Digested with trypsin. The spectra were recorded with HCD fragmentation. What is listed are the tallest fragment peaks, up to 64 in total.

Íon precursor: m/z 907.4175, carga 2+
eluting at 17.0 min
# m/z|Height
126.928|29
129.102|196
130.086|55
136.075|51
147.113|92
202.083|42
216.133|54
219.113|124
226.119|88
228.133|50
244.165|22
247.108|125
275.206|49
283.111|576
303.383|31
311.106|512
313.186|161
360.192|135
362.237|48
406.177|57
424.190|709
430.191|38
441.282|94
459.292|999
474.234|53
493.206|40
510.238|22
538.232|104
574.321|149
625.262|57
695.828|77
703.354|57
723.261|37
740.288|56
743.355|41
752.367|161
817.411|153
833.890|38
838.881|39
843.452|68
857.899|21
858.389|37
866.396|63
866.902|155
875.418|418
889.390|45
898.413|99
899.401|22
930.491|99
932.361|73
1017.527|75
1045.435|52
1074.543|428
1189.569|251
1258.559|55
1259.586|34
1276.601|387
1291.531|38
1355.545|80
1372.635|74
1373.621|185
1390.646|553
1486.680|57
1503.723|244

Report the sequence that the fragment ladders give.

With a charge of 2+, the precursor at m/z 907.4175 amounts to 1812.820 Da as a neutral molecule.

The y ladder begins at 19.018 (water plus a proton) and is read from the C-terminus:
y1 147.113: +128.095 = K
y2 275.206: +128.093 = K
y3 362.237: +87.031 = S
y4 459.292: +97.055 = P
y5 574.321: +115.029 = D
y6 703.354: +129.033 = E
y7 817.411: +114.057 = N
y8 930.491: +113.080 = L/I
y9 1017.527: +87.036 = S
y10 1074.543: +57.016 = G
y11 1189.569: +115.026 = D
y12 1276.601: +87.032 = S
y13 1390.646: +114.045 = N
y14 1503.723: +113.077 = L/I
From the last y ion to the intact peptide (MH+): 310.10 = possibly M(+15.99) + Y

b-ion ladder, read starting at the N-terminus, from a single proton (1.007):
b2 311.106: +310.099 = possibly M(+15.99) + Y
b3 424.190: +113.084 = L/I
b4 538.232: +114.042 = N
b5 625.262: +87.030 = S
b6 740.288: +115.026 = D
b ion 1355.545: +615.257 = a gap, left open

Result: [310.099 Da]LNSDGSLNEDPSKK, incomplete where a mass is shown. Leu and Ile weigh the same, so both are written L.

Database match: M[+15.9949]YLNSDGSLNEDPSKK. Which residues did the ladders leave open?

- M[+15.9949]Y: calculated 310.099, observed 310.099
The peptide's calculated mass is 1812.820 Da.

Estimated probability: 0.99
Annotation: 459.292 (y4), 424.190 (b3), 283.111 (a2), 1390.646 (y13), 311.106 (b2), 1074.543 (y10), 875.418 (precursor-CH4SO++), 1276.601 (y12), 1189.569 (y11), 1503.723 (y14), 129.102 (y1-H2O), 1373.621 (y13-NH3), 752.367 (y14++), 313.186 (internal PSK), 817.411 (y7), 574.321 (y5), 360.192 (b3-CH4SO), 247.108 (b2-CH4SO), 538.232 (b4), 898.413 (precursor-H2O++), 930.491 (y8), 441.282 (y4-H2O), 147.113 (y1), 1355.545 (b12), 695.828 (y13++), 1017.527 (y9), 1372.635 (y13-H2O), 1486.680 (y14-NH3), 703.354 (y6), 625.262 (b5), 406.177 (b3-H2O), 740.288 (b6), 130.086 (y1-NH3), 216.133 (internal SK), 474.234 (b4-CH4SO), 136.075 (Y immonium), 228.133 (internal LN), 275.206 (y2), 362.237 (y3), 202.083 (internal NS), 743.355 (y14-H2O++), 430.191 (internal LNSD), 833.890 (y15++), 723.261 (b6-NH3), 1259.586 (y12-NH3), 510.238 (a4)